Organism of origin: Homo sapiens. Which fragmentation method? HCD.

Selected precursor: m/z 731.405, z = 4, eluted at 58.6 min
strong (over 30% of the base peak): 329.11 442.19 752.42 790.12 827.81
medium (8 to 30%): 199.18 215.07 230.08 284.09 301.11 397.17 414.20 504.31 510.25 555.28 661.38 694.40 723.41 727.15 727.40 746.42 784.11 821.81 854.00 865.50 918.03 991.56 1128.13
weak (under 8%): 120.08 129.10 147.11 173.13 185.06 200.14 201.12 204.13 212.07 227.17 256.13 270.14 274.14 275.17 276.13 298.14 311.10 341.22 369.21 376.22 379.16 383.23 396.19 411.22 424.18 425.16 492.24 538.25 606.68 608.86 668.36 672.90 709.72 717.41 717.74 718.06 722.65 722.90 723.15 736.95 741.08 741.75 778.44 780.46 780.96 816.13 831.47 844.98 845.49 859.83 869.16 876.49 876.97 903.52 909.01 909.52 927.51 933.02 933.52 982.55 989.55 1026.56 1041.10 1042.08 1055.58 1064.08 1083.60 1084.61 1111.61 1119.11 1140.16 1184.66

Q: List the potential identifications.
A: {"[Acetyl]-GDNLLLSSVFQFSKKIRQSIDKTAGK": 0.99}

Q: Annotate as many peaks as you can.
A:
120.08,imm. F
129.10,y1-H2O
147.11,y1
173.13,LS-CO internal
199.18,LL-CO internal
201.12,LS internal
204.13,y2
215.07,b2
227.17,LL internal
230.08,DN internal
256.13,SSV-H2O internal
274.14,SSV internal
275.17,y3
276.13,FQ internal
301.11,a3
311.10,b3-H2O
329.11,b3
341.22,NLL internal
376.22,y4
414.20,a4
424.18,b4-H2O
425.16,b4-NH3
442.19,b4
504.31,y5
538.25,b5-NH3
555.28,b5
608.86,y11^2
661.38,y17^3
668.36,b6
672.90,y12^2
694.40,y18^3
723.41,y19^3
727.15,p-NH3^4
727.40,p-NH3^4 iso1
736.95,y13^2
752.42,y20^3
780.46,y14^2
780.96,y14^2 iso1
790.12,y21^3
827.81,y22^3
845.49,y15-NH3^2
854.00,y15^2
865.50,y23^3
903.52,y24^3
909.01,y16-H2O^2
909.52,y16-NH3^2
918.03,y16^2
982.55,y17-H2O^2
991.56,y17^2
1041.10,y18^2
1084.61,y19^2
1119.11,y20-H2O^2
1128.13,y20^2
1184.66,y21^2

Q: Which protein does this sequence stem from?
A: Centrosomal protein of 170 kDa (CEP170, Q5SW79), residues 1413 to 1438 (not unique: other genes encoding it, 1).